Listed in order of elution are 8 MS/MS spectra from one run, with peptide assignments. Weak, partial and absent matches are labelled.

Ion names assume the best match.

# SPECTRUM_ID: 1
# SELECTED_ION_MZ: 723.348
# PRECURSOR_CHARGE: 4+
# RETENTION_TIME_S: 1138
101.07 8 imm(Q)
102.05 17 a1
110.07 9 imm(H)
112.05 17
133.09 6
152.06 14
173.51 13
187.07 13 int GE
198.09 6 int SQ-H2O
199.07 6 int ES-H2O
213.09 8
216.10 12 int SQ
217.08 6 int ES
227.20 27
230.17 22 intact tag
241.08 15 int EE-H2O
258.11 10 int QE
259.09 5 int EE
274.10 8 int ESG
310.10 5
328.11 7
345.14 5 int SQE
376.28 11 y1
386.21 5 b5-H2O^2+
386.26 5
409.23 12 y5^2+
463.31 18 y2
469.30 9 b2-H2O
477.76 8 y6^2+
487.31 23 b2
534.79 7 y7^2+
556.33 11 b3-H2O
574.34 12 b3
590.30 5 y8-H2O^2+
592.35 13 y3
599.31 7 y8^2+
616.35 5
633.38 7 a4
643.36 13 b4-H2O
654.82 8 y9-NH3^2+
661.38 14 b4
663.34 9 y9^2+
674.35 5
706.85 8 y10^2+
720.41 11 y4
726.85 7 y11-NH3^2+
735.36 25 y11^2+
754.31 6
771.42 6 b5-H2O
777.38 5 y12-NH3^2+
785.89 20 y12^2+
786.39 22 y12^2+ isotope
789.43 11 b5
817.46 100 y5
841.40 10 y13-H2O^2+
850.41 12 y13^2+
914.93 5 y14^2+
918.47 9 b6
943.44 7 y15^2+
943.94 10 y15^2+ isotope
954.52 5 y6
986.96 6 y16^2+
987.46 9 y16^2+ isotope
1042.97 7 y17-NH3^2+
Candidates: {"EK[TMT6plex]SSQESGEETGSQENHPQESK[TMT6plex]": "99%"}
Theoretical neutral mass: 2889.3630 Da; Matched intensity: 84%; Protein's organism: Homo sapiens

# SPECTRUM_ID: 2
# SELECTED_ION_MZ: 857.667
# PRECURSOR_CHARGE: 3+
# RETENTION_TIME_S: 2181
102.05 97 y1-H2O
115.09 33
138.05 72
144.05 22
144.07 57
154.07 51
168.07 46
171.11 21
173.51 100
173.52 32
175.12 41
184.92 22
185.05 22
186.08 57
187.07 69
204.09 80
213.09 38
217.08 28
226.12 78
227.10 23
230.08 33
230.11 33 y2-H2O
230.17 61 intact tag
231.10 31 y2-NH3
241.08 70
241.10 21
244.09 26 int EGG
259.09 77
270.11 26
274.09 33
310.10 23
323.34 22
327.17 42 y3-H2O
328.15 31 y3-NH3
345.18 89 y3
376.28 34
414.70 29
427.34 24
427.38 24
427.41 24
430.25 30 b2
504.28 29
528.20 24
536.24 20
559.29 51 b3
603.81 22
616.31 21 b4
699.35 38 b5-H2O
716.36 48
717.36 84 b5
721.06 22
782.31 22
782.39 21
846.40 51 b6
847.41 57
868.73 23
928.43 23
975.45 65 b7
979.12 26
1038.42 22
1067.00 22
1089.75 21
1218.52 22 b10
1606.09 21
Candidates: {"[TMT6plex]-EAEGTEEGGEEEDDEEM[Oxidation]DPQT": "90%"}
Theoretical neutral mass: 2569.9813 Da; Matched intensity: 31%; Protein's organism: Homo sapiens

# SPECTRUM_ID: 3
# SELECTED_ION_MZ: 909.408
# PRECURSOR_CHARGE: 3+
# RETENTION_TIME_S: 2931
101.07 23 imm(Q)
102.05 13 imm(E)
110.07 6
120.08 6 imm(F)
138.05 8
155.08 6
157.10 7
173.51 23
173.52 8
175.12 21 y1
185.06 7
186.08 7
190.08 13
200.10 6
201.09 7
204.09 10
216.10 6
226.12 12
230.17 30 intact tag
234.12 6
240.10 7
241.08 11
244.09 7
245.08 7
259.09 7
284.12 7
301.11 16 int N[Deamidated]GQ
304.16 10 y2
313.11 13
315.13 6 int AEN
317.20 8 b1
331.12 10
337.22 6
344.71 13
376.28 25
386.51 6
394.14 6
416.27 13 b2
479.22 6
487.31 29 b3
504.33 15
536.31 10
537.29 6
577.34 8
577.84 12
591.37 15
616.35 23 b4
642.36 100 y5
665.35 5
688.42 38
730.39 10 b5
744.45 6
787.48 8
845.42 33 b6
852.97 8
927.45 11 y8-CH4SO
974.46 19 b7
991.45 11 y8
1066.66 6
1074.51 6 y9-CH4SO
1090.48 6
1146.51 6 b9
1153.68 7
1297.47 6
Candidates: {"[TMT6plex]-SVAENDEN[Deamidated]GQAENFSM[Oxidation]DPQLER": "90%"}
Theoretical neutral mass: 2725.1976 Da; Matched intensity: 49%; Protein's organism: Homo sapiens

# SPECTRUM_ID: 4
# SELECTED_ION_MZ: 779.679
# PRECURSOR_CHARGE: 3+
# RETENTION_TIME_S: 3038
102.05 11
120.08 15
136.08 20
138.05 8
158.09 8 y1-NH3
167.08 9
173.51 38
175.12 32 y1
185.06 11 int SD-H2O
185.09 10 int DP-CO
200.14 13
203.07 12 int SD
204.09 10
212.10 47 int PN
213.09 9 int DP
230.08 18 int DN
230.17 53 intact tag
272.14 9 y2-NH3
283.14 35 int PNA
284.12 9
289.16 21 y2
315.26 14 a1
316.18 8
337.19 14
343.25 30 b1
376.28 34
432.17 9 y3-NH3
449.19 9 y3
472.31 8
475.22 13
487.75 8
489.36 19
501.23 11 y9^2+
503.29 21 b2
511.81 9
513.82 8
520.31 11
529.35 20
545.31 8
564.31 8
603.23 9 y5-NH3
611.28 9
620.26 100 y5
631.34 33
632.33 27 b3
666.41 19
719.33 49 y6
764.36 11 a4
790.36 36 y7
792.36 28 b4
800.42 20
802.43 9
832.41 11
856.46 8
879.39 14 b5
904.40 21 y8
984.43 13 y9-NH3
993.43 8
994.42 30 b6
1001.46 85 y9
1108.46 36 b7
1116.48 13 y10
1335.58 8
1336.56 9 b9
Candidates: {"[TMT6plex]-LC[Carbamidomethyl]Q[Deamidated]C[Carbamidomethyl]SDNIDPNAVGNC[Carbamidomethyl]NR": "95%"}
Theoretical neutral mass: 2336.0147 Da; Matched intensity: 66%; Protein's organism: Homo sapiens

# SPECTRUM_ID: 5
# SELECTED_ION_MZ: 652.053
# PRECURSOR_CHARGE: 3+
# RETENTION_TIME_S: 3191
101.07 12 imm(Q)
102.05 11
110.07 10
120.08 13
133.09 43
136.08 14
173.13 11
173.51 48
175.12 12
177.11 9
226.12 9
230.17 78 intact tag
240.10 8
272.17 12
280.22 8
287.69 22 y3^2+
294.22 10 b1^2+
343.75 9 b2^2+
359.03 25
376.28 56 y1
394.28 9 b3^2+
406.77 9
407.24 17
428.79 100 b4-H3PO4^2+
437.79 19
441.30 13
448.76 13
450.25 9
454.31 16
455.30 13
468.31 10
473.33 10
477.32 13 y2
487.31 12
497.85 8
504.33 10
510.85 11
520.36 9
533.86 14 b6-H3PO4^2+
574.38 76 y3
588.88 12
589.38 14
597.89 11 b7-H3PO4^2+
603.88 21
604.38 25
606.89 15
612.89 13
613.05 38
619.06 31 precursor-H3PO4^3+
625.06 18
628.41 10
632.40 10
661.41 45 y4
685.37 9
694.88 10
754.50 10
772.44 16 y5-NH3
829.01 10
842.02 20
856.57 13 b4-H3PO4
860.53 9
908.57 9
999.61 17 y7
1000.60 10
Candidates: {"[TMT6plex]-K[TMT6plex]VTS[Phospho]PLQSPTK[TMT6plex] as its M+1 isotope": "98%"}
Theoretical neutral mass: 1952.1316 Da; Matched intensity: 44%; Protein's organism: Homo sapiens

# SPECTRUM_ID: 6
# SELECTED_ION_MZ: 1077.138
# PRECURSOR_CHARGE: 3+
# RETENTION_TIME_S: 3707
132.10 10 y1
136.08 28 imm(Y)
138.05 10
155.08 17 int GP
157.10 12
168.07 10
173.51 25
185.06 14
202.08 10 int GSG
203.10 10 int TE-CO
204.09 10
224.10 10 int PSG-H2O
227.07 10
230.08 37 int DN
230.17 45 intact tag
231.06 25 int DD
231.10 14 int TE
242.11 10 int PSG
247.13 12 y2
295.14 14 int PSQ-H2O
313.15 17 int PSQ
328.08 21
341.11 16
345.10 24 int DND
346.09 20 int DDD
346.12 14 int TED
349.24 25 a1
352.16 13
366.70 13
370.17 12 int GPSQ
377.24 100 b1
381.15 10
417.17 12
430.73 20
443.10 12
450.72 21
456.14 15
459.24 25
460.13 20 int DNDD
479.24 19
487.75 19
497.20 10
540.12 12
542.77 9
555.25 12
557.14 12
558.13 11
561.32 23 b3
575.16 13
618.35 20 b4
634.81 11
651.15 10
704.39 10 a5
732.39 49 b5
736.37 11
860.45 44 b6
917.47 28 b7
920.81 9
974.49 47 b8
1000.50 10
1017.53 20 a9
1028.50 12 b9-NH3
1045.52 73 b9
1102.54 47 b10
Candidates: {"[TMT6plex]-FPSGNQGGAGPSQGSGGGTGGSVYTEDNDDDL": "90%"}
Theoretical neutral mass: 3228.3918 Da; Matched intensity: 66%; Protein's organism: Homo sapiens

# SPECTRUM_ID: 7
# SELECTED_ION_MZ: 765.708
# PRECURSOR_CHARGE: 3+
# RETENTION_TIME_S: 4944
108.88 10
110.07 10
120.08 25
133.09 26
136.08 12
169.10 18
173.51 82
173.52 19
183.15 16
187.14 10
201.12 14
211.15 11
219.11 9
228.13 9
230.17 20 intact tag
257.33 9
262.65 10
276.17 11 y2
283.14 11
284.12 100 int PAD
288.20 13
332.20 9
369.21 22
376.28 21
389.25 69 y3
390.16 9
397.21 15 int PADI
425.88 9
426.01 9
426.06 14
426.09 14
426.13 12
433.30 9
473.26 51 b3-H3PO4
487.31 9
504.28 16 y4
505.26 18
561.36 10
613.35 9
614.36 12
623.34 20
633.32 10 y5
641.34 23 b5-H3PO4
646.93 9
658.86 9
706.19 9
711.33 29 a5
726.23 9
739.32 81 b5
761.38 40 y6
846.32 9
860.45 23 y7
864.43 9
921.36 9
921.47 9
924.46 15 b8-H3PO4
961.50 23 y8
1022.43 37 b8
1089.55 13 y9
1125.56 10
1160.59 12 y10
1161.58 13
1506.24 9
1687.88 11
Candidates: {"[TMT6plex]-SSS[Phospho]PAPADIAQTVQEDLRT": "70%", "[TMT6plex]-SS[Phospho]SPAPADIAQTVQEDLRT": "20%", "[TMT6plex]-S[Phospho]SSPAPADIAQTVQEDLRT": "5%"}
Protein's organism: Homo sapiens

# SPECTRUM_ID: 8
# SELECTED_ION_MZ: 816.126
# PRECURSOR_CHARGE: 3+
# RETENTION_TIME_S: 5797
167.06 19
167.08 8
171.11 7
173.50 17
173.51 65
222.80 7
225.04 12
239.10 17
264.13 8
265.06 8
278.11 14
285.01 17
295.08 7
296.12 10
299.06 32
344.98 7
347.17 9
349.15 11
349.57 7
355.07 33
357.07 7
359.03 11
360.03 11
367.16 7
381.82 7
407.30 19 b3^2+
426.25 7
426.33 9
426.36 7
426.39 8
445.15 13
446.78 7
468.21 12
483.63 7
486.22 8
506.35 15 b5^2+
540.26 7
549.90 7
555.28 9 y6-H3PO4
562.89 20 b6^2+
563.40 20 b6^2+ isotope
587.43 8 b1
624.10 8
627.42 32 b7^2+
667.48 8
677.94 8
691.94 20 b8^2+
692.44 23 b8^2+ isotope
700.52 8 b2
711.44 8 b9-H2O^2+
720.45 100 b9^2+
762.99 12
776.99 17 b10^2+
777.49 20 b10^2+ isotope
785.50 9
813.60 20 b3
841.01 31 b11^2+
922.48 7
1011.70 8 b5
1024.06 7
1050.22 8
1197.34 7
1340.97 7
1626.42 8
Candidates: {"[TMT6plex]-K[TMT6plex]IIPTLEEGLQLPS[Phospho]PTAT": "95%"}
Theoretical neutral mass: 2445.3537 Da; Matched intensity: 41%; Protein's organism: Homo sapiens

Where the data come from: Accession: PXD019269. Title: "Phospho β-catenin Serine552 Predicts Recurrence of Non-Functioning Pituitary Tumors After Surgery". The analysed material came from Homo sapiens. SDS lysis of frozen tumour tissue, pooling per subgroup, trypsin digestion, TMT 4-plex labelling, basic pH RP fractionation into 12 fractions, TiO2 phosphopeptide enrichment; nanoLC-MS/MS on Orbitrap Fusion/Velos, HCD, data-dependent. Conditions of this sample: material: pituitary tumour tissue; clinical group: non-functioning pituitary tumour; extract: TiO2 phosphopeptide enrichment; tmt channels: non-invasive/non-recurrent (126), invasive (127, 129), recurrent (130); fraction: bRPLC fraction 2. Digestion protease: trypsin. Fragmentation technique: HCD.